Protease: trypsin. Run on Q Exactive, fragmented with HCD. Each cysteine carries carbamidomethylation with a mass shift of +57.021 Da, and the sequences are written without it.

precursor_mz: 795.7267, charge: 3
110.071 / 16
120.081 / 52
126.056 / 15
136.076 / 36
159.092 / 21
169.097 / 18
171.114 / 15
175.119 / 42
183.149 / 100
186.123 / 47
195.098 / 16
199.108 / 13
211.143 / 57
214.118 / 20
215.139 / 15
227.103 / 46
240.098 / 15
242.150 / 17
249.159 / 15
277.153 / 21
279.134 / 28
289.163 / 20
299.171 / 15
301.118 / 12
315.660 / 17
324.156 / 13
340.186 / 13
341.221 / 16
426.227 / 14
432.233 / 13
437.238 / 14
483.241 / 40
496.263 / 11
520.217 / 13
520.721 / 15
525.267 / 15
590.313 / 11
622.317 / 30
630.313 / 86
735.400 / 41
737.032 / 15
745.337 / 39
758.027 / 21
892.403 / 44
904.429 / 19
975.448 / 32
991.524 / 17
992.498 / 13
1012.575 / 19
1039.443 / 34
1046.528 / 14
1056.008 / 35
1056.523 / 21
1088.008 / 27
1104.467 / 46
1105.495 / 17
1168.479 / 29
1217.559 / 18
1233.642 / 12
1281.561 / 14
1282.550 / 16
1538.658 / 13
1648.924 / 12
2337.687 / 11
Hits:
* LPPEIGQLQQLEM(+15.99)FDFGHNR: 99%
Modified residues: oxidation on M13
Formula: C106H161N29O32S
Theoretical neutral mass: 2384.1583 Da
Error: -0.0 ppm
Explained intensity: 59%
Bond coverage: 14 of 19
Measured neutral mass: 2384.158 Da
Marked peaks: {"immonium H": 110.07, "immonium F": 120.08, "int IG": 171.11, "y1": 175.12, "a2": 183.15, "int PE-CO": 199.11, "b2": 211.14, "int PE": 227.10, "int QL": 242.15, "y2": 289.16, "int IGQ": 299.17, "y5++": 315.66, "int PPE": 324.16, "int PEI": 340.19, "y3": 426.23, "b4": 437.24, "y4": 483.24, "y8++": 520.22, "y8++ isotope": 520.72, "int PEIGQ": 525.27, "int PPEIGQ": 622.32, "y5": 630.31, "b7": 735.40, "y6": 745.34, "y19+++": 758.03, "y7": 892.40, "y8": 1039.44, "y18++": 1088.01, "y9": 1168.48, "y10-CH4SO": 1217.56, "y10": 1281.56}